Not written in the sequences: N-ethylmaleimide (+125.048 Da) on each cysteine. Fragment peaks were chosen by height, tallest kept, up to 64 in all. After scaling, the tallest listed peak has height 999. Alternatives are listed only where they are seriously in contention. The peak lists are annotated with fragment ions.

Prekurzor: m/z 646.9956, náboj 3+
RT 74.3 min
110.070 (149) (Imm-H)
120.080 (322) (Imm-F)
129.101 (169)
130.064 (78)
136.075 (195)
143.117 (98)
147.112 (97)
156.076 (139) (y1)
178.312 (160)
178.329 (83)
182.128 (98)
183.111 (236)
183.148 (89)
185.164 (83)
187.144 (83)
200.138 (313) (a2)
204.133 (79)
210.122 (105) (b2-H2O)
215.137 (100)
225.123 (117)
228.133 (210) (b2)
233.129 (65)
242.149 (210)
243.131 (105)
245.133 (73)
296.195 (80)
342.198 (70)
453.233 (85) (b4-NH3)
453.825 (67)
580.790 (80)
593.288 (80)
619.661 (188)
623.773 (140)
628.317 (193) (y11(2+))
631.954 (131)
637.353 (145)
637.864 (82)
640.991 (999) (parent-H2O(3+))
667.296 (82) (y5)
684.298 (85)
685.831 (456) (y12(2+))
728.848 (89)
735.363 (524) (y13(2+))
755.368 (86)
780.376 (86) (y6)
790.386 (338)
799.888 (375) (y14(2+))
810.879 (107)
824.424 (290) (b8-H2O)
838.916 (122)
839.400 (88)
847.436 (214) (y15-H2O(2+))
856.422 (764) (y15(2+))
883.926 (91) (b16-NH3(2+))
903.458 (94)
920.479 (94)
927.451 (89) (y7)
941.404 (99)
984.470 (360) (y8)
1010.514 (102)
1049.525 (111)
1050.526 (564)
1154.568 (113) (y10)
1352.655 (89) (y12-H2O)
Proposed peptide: QVIEVDTGIGFLNHM[+15.9949]LH
Probability correct: 80%
Not ruled out: QVIEVDTGIGFLNH[+15.9949]MLH 20%
The site of the modification is ambiguous.
Precursor neutral mass: 1937.965 Da

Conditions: Organisms in this study: Yarrowia lipolytica and Rhodotorula toruloides. Sample details: strain: IFO0880; material: cells; method: label-free data-dependent acquisition, Orbitrap Fusion Lumos. Digest: trypsin. Fragmentation | HCD.